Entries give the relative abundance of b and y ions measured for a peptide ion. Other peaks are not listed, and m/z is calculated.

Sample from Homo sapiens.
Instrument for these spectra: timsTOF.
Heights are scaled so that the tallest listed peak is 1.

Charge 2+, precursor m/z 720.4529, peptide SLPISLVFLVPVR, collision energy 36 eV
201.123: 0.142 [b2] | 298.176: 0.404 [b3] | 371.240: 0.420 [y3] | 411.260: 0.281 [b4] | 470.309: 0.171 [y4] | 498.292: 0.176 [b5] | 583.393: 0.530 [y5] | 611.376: 0.235 [b6] |
710.445: 0.180 [b7] | 730.461: 0.406 [y6] | 829.529: 0.345 [y7] | 857.513: 0.144 [b8] | 942.614: 0.162 [y8] | 970.597: 0.100 [b9] | 1029.646: 1.000 [y9] | 1069.666: 0.091 [b10] |
1142.730: 0.103 [y10] | 1239.782: 0.151 [y11]

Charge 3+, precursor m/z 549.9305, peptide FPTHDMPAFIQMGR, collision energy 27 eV
363.181: 0.561 [y3] | 376.200: 0.649 [y6++] | 460.245: 0.243 [y8++] | 483.235: 0.542 [b4] | 491.239: 0.981 [y4] | 522.734: 0.771 [b9++] | 598.262: 0.351 [b5] | 604.324: 1.000 [y5] |
651.808: 0.304 [y11++] | 729.302: 0.397 [b6] | 750.858: 0.406 [y13++] | 751.392: 0.448 [y6] | 822.429: 0.365 [y7] | 826.355: 0.248 [b7] | 897.392: 0.294 [b8] | 919.482: 0.374 [y8] |
1044.461: 0.421 [b9] | 1157.545: 0.135 [b10] | 1285.603: 0.098 [b11]

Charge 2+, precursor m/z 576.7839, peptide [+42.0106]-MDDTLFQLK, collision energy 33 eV
260.197: 0.491 [y2] | 289.085: 0.504 [b2] | 388.255: 0.428 [y3] | 404.112: 0.384 [b3] | 505.160: 0.299 [b4] | 535.324: 0.634 [y4] | 618.244: 0.393 [b5] | 648.408: 1.000 [y5] |
749.456: 0.268 [y6] | 765.312: 0.192 [b6] | 864.483: 0.245 [y7] | 979.509: 0.772 [y8] | 1006.455: 0.219 [b8]

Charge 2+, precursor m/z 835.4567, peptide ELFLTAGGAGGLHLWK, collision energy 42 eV
243.134: 0.658 [b2] | 390.202: 1.000 [b3] | 446.276: 0.373 [y3] | 503.286: 0.531 [b4] | 583.335: 0.607 [y4] | 604.334: 0.179 [b5] | 675.371: 0.459 [b6] | 732.393: 0.163 [b7] |
753.441: 0.357 [y6] | 789.414: 0.158 [b8] | 810.462: 0.342 [y7] | 881.499: 0.373 [y8] | 938.521: 0.373 [y9] | 995.542: 0.357 [y10] | 1066.579: 0.199 [y11] | 1167.627: 0.296 [y12] |
1224.637: 0.306 [b13] | 1280.711: 0.189 [y13] | 1427.779: 0.388 [y14]

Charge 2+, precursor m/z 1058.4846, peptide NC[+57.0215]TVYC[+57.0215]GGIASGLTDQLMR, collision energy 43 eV
275.081: 0.751 [b2] | 306.159: 0.216 [y2] | 376.129: 1.000 [b3] | 419.243: 0.198 [y3] | 475.197: 0.143 [b4] | 547.302: 0.330 [y4] | 638.260: 0.121 [b5] | 662.329: 0.154 [y5] |
763.377: 0.106 [y6] | 798.291: 0.227 [b6] | 855.312: 0.417 [b7] | 876.461: 0.315 [y7] | 912.334: 0.275 [b8] | 933.482: 0.487 [y8] | 1020.514: 0.894 [y9] | 1025.418: 0.553 [b9] |
1091.551: 0.381 [y10] | 1096.455: 0.377 [b10] | 1183.487: 0.352 [b11] | 1204.635: 0.187 [y11] | 1240.509: 0.161 [b12] | 1261.657: 0.363 [y12] | 1318.678: 0.099 [y13] | 1353.593: 0.264 [b13] |
1478.709: 0.216 [y14] | 1641.772: 0.157 [y15]

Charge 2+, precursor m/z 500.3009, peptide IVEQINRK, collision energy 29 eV
303.214: 0.042 [y2] | 417.257: 0.281 [y3] | 470.261: 0.135 [b4] | 530.341: 0.166 [y4] | 583.345: 0.080 [b5] | 658.399: 0.308 [y5] | 787.442: 1.000 [y6] | 886.510: 0.052 [y7]

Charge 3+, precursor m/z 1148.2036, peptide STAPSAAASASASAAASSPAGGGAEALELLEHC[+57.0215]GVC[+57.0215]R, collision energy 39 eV
586.283: 1.000 [b7] | 657.320: 0.510 [b8] | 744.352: 0.702 [b9] | 788.329: 0.404 [y6] | 815.389: 0.874 [b10] | 902.421: 0.470 [b11] | 973.458: 0.675 [b12] | 998.472: 0.430 [y19++] |
1041.988: 0.636 [y20++] | 1060.491: 0.219 [b13] | 1085.504: 0.749 [y21++] | 1121.023: 0.444 [y22++] | 1131.528: 0.490 [b14] | 1143.540: 0.569 [y9] | 1156.542: 0.444 [y23++] | 1192.060: 0.861 [y24++] |
1202.565: 0.219 [b15] | 1235.576: 0.596 [y25++] | 1271.095: 0.629 [y26++] | 1272.582: 0.457 [y10] | 1273.602: 0.596 [b16] | 1314.611: 0.424 [y27++] | 1350.129: 0.464 [y28++] | 1360.634: 0.232 [b17] |
1393.645: 0.417 [y29++] | 1429.164: 0.311 [y30++] | 1447.666: 0.530 [b18] | 1464.682: 0.623 [y31++]

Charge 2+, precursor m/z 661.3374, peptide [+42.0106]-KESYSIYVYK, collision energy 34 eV
300.155: 0.662 [b2] | 310.176: 1.000 [y2] | 387.187: 0.324 [b3] | 409.245: 0.329 [y3] | 550.251: 0.193 [b4] | 572.308: 0.320 [y4] | 637.283: 0.298 [b5] | 685.392: 0.307 [y5] |
750.367: 0.562 [b6] | 772.424: 0.338 [y6] | 913.430: 0.162 [b7] | 935.487: 0.162 [y7] | 1012.499: 0.741 [b8] | 1022.519: 0.202 [y8] | 1151.562: 0.241 [y9] | 1175.562: 0.272 [b9]